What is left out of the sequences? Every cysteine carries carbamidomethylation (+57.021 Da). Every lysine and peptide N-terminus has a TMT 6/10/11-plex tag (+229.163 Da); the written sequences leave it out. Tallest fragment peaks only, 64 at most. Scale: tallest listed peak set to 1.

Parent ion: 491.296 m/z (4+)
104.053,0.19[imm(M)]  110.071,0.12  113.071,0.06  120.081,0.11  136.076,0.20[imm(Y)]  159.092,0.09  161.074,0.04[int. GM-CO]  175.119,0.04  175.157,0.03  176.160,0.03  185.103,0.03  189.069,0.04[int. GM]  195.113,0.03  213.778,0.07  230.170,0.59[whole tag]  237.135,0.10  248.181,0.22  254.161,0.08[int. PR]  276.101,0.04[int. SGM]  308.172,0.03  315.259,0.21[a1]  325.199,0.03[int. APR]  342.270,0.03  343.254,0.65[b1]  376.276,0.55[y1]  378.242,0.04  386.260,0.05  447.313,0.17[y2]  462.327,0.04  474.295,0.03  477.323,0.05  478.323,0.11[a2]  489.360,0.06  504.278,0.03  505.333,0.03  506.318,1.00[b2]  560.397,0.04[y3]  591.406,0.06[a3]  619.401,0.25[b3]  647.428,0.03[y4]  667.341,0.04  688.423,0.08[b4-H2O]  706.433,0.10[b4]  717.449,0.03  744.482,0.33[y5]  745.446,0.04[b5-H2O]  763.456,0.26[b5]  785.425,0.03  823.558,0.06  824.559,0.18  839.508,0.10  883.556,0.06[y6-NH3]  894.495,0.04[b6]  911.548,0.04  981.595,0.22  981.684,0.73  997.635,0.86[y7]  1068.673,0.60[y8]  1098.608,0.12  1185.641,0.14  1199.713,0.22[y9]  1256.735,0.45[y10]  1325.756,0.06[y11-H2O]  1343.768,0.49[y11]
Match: IYISGMAPRPSLAK
Reliability: almost certain
PTMs: only the fixed ones
Chemical formula: C84[13C]8H154N20[15N]2O22S
Share of listed intensity explained: 72%
Bonds covered: 12 of 13
Protein: Vitronectin (VTN, P04004)
Position in protein: 354-367
Organism: Homo sapiens
Residues whose order the peaks leave open: P8-R9

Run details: Source species: Homo sapiens. Peptides were produced with trypsin as the protease. Measurements were performed with Q Exactive HF-X as the instrument. Peaks come from MaxQuant's processed lists, in which most multiply charged fragments are given as 1+.